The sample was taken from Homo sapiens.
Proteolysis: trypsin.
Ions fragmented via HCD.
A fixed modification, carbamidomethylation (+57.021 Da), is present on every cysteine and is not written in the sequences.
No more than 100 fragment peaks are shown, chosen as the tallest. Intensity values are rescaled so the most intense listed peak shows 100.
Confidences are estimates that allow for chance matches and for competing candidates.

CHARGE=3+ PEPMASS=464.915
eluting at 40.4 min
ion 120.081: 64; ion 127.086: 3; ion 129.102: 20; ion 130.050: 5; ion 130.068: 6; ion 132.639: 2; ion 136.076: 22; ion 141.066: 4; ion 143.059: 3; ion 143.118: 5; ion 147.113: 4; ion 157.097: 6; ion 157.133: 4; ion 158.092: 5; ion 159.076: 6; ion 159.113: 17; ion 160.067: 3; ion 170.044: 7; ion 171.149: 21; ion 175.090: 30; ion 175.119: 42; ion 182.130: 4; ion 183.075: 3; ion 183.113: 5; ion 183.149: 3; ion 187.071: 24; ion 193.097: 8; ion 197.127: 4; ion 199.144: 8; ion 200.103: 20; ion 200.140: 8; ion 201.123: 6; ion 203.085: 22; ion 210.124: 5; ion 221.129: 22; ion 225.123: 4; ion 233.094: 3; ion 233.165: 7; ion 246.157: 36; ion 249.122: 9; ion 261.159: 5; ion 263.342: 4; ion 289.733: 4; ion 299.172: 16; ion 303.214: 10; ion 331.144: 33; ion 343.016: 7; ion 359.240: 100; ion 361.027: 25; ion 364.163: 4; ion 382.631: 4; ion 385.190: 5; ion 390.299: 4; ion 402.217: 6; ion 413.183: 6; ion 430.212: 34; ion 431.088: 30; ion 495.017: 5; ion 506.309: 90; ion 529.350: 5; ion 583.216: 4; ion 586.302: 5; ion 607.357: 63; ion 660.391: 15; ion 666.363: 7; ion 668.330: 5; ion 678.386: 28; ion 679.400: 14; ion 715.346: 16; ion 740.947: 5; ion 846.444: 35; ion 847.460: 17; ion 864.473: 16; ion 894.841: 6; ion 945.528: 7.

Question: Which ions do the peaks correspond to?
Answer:
- y1, 175.12
- y2, 246.16
- y3, 359.24
- y4, 506.31
- y5, 607.36
- y6, 678.39
- b2, 203.09
- b3, 331.14
- b4, 430.21
- b6, 586.30
- b7, 715.35
- y1-NH3, 158.09
- y8-H2O, 846.44
- b4-NH3, 413.18
- a2, 175.09
- a4, 402.22
- internal VG-CO, 129.10
- internal VG, 157.10
- internal GE-CO, 159.08
- internal VV-CO, 171.15
- internal GE, 187.07
- internal VV, 199.14
- internal AQ, 200.10
- internal TF-CO, 221.13
- internal FI-CO, 233.17
- internal TF, 249.12
- internal FI, 261.16
- internal AQV, 299.17
- immonium F, 120.08

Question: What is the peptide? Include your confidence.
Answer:
* MAQVVGEATFIAR (0.99)